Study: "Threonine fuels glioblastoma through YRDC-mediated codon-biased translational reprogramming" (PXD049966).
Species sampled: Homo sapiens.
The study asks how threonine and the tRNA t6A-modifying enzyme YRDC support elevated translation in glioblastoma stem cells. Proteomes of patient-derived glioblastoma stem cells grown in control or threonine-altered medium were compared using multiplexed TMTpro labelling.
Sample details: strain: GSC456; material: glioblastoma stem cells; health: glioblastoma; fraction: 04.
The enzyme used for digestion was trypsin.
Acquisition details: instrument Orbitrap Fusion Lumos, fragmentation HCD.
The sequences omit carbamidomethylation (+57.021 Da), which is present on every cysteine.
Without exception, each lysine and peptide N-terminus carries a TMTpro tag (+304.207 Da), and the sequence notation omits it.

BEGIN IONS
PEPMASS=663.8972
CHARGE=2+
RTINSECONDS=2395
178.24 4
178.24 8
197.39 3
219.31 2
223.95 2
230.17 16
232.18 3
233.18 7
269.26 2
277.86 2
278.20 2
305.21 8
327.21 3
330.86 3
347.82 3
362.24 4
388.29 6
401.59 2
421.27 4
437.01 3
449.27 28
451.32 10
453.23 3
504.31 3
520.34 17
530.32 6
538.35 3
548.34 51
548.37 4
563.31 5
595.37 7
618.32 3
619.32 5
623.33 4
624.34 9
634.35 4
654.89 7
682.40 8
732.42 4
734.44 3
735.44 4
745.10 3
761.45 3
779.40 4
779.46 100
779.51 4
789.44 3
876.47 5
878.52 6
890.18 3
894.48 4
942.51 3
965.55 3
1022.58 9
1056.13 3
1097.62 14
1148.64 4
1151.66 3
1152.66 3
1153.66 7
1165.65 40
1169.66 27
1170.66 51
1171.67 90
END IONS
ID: GSVPSGSK
Probability: 99%
PTMs: only the fixed ones
Formula: C45[13C]14H101N11[15N]4O18
Calculated monoisotopic mass: 1325.7800 Da
Share of listed intensity explained: 42%
Cleavages seen: 7 of 7
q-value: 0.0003
From protein: RNA exonuclease 4 (REXO4, Q9GZR2)
Position in protein: 130-137
Taxon: Homo sapiens
Matched peaks: 779.46: y5 | 548.34: b3 | 449.27: b2 | 520.34: a3 | 451.32: y1 | 682.40: y4 | 305.21: cleaved tag | 595.37: y3 | 654.89: prec-H2O++ | 530.32: b3-H2O | 878.52: y6 | 876.47: b7 | 362.24: b1 | 732.42: b5 | 421.27: a2 | 761.45: y5-H2O | 965.55: y7 | 538.35: y2 | 789.44: b6